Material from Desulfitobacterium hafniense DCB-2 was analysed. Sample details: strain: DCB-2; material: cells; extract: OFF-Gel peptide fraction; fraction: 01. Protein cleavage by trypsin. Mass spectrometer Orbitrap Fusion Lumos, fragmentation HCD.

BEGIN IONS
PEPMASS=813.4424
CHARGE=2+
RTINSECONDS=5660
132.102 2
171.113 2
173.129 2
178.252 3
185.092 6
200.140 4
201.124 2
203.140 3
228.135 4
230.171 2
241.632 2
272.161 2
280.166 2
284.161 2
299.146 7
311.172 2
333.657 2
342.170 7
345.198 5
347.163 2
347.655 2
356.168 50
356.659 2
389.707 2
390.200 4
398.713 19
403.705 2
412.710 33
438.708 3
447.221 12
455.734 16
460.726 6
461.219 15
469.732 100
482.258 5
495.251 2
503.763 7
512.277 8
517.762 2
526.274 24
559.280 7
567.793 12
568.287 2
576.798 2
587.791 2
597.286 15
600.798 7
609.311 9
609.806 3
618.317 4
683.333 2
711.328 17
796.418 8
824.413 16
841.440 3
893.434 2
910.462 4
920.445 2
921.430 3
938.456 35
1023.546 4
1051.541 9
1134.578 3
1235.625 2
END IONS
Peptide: [TMT6plex]-DHDNLNITTVAAL [99%]
PTMs: a TMT 6/10/11-plex tag on the N-terminus
Formula: C67[13C]4H117N18[15N]O24
Calculated mass: 1624.8623 Da
Error: +4.9 ppm
Matched intensity: 59%
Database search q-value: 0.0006
Protein match: Peptidoglycan-binding LysM (Dhaf_2242, B8FSR2)
Protein positions: 160-172
Specificity: one end was not made by the enzyme
Order not fixed by the main ion series: T9-A11
Fragment matches: y1 132.102 | internal VA 171.113 | internal TV-CO 173.129 | internal NL-CO 200.140 | internal TV 201.124 | y2 203.140 | internal NL 228.135 | intact tag 230.171 | internal TVA 272.161 | b1 345.198 | b6-H2O++ 460.726 | b6-NH3++ 461.219 | b6++ 469.732 | b2 482.258 | b7-NH3++ 517.762 | b7++ 526.274 | b8-H2O++ 567.793 | b8-NH3++ 568.287 | b8++ 576.798 | b3 597.286 | b9-H2O++ 618.317 | a4 683.333 | b4 711.328 | a5 796.418 | b5 824.413 | a6 910.462 | b6-H2O 920.445 | b6-NH3 921.430 | b6 938.456 | a7 1023.546 | b7 1051.541 | b8-H2O 1134.578 | b9-H2O 1235.625